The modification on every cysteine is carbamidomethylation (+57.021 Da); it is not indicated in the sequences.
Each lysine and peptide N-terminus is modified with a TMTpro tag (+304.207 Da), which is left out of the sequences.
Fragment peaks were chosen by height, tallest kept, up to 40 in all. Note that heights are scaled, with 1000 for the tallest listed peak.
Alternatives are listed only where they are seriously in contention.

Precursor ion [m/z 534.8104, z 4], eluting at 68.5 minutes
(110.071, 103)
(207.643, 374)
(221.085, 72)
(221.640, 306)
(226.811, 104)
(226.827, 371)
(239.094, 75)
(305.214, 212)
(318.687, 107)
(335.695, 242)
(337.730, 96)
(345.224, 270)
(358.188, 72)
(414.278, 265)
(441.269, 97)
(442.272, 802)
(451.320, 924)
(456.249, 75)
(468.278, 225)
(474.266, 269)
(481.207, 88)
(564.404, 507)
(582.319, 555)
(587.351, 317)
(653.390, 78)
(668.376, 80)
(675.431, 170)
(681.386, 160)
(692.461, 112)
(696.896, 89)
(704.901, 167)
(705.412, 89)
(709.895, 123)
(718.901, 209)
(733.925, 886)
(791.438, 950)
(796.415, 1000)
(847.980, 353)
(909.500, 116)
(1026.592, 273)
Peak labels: 345.22 (y(3) +LGR) | 474.27 (y(4) +E) | 587.35 (y(5) +L) | 1026.59 (y(9)) | 705.41 (y(12)^2 +NIR) | 733.93 (y(13)^2 +G) | 791.44 (y(14)^2 +D) | 847.98 (y(15)^2 +L) | 442.27 (b(1) +H) | 221.64 (b(1)^2) | 335.70 (b(3)^2 +LD) | 668.38 (b(9)^2) | 718.90 (b(10)^2 +T) | 696.90 (y(12)-17^2) | 709.90 (b(10)-18^2) | 414.28 (a(1)) | 110.07 (H immonium) | 305.21 (tag ion)
Match: HLDGNIRPQTILELGR, 0.99
Theoretical neutral mass: 2135.2136 Da
Backbone bonds with an ion: 10 of 15
Precursor neutral mass: 2135.212 Da

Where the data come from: Proteins were subjected to digestion with trypsin. Acquired on Orbitrap Fusion Lumos.